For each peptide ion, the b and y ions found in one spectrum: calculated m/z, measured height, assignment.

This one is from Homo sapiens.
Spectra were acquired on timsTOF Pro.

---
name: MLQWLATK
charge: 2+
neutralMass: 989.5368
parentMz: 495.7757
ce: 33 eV
mz_values: [245.132, 248.160, 319.198, 373.190, 432.282, 559.270, 618.361, 746.420, 859.504]
intensity_values: [60, 49, 73, 75, 41, 48, 100, 47, 74]
label: ["b2", "y2", "y3", "b3", "y4", "b4", "y5", "y6", "y7"]

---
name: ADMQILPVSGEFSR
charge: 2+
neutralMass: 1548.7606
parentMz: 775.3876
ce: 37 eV
mz_values: [262.151, 446.170, 559.254, 672.339, 682.315, 878.437, 991.521, 1104.605]
intensity_values: [53, 76, 79, 89, 66, 64, 100, 12]
label: ["y2", "b4", "b5", "b6", "y6", "y8", "y9", "y10"]

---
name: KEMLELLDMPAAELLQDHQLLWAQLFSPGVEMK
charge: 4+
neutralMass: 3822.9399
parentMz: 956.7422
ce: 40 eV
mz_values: [407.196, 600.804, 660.339, 736.362, 1206.619, 1216.632, 1309.672]
intensity_values: [54, 100, 26, 49, 6, 52, 80]
label: ["y3", "b10^2", "y6", "b13^2", "y11", "b21^2", "b22^2"]

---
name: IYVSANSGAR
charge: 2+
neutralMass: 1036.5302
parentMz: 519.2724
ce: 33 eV
mz_values: [277.155, 504.252, 575.290, 662.322, 761.390, 924.453]
intensity_values: [100, 40, 34, 64, 56, 39]
label: ["b2", "y5", "y6", "y7", "y8", "y9"]

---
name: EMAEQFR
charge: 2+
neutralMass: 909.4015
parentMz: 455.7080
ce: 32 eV
mz_values: [322.187, 450.246, 579.289, 650.326, 781.366]
intensity_values: [23, 33, 22, 100, 21]
label: ["y2", "y3", "y4", "y5", "y6"]

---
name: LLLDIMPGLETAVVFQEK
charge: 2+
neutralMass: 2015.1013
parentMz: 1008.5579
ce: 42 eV
mz_values: [227.175, 340.259, 455.286, 551.282, 568.370, 650.351, 699.411, 820.456, 853.485, 921.504, 966.569, 1050.547, 1220.652, 1317.705, 1448.745]
intensity_values: [17, 45, 100, 6, 39, 74, 57, 30, 59, 31, 21, 48, 28, 34, 14]
label: ["b2", "b3", "b4", "y4", "b5", "y5", "b6", "y7", "b8", "y8", "b9", "y9", "y11", "y12", "y13"]

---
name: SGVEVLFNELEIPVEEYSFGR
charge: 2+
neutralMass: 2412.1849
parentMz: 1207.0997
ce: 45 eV
mz_values: [373.172, 379.209, 466.241, 472.240, 585.324, 629.304, 732.393, 846.436, 887.389, 975.478, 1083.510, 1088.562, 1196.595, 1217.605, 1325.637, 1330.689]
intensity_values: [45, 45, 22, 78, 59, 72, 19, 43, 30, 61, 100, 49, 15, 26, 30, 60]
label: ["b4", "y3", "y4", "b5", "b6", "y5", "b7", "b8", "y7", "b9", "y9", "b10", "y10", "b11", "y11", "b12"]

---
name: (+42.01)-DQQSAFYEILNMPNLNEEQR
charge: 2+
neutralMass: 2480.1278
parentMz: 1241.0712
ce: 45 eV
mz_values: [501.194, 675.306, 719.299, 902.433, 999.485, 1124.490, 1244.569, 1357.653, 1482.657]
intensity_values: [100, 76, 78, 72, 52, 22, 59, 48, 20]
label: ["b4", "y5", "b6", "y7", "y8", "b9", "y10", "y11", "b12"]

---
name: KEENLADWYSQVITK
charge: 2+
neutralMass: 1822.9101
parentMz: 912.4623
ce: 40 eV
mz_values: [361.245, 460.313, 675.404, 685.352, 800.378, 838.467, 1463.680]
intensity_values: [100, 89, 77, 69, 14, 96, 75]
label: ["y3", "y4", "y6", "b6", "b7", "y7", "b12"]

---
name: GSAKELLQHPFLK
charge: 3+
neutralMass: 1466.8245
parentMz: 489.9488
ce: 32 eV
mz_values: [407.265, 473.235, 482.764, 504.318, 586.320, 641.377, 827.462, 995.604]
intensity_values: [44, 100, 81, 92, 82, 50, 18, 38]
label: ["y3", "b5", "b9^2", "y4", "b6", "y5", "b8", "y8"]

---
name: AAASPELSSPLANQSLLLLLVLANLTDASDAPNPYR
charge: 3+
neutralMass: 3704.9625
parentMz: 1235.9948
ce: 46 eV
mz_values: [435.235, 640.330, 646.331, 814.394, 919.427, 1095.568, 1206.539, 1433.666]
intensity_values: [87, 70, 76, 26, 100, 24, 24, 85]
label: ["y3", "b7", "y5", "b9", "y8", "b12", "y11", "y13"]

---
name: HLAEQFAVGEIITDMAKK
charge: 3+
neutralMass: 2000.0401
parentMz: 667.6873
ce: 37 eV
mz_values: [346.245, 451.230, 553.300, 579.289, 592.312, 693.360, 726.357, 797.394, 828.409, 896.462, 953.484, 1048.571, 1082.526, 1105.592]
intensity_values: [52, 100, 90, 71, 54, 66, 55, 25, 77, 40, 45, 62, 45, 55]
label: ["y3", "b4", "y10^2", "b5", "y5", "y6", "b6", "b7", "b15^2", "b8", "b9", "y9", "b10", "y10"]

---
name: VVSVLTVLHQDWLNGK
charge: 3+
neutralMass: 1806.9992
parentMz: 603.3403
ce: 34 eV
mz_values: [318.177, 499.246, 599.376, 617.341, 712.388, 732.367, 805.438, 860.426, 997.485, 1110.569, 1209.637]
intensity_values: [79, 70, 39, 55, 98, 69, 100, 56, 58, 60, 26]
label: ["y3", "y8^2", "b6", "y5", "y12^2", "y6", "y14^2", "y7", "y8", "y9", "y10"]